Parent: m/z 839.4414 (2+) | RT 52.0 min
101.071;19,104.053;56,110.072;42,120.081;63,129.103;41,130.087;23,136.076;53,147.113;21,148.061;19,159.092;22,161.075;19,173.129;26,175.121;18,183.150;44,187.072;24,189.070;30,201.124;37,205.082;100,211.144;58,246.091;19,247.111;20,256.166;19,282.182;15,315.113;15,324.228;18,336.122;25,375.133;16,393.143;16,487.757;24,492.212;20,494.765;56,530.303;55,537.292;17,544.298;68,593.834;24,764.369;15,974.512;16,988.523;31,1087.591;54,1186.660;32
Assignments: 148.061 -> y1, 205.082 -> y2, 336.122 -> y3, 393.143 -> y4, 492.212 -> y5, 211.144 -> b2, 324.228 -> b3, 988.523 -> b11, 494.765 -> b11^2+, 1087.591 -> b12, 544.298 -> b12^2+, 1186.660 -> b13, 593.834 -> b13^2+, 187.072 -> y2-H2O, 375.133 -> y4-H2O, 183.150 -> a2, 161.075 -> int GM-CO, 189.070 -> int GM, 246.091 -> int GMG, 256.166 -> int GVV, 104.053 -> imm M, 110.072 -> imm H
Candidate: LPLVGGHEGAGVVVGMGE
Certainty: strong
Other possibilities: none
Molecular formula: C73H120N20O23S; Theoretical neutral mass: 1676.8556 Da; Explained intensity: 61%; Backbone bonds with an ion: 9 of 17; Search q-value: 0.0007; Cleavage: one end was not made by the enzyme

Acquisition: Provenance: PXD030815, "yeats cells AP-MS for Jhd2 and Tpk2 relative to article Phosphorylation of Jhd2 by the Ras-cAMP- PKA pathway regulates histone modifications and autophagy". Sampled organism(s): Saccharomyces cerevisiae. Proteins were subjected to digestion with trypsin. Acquired on Q Exactive HF with HCD.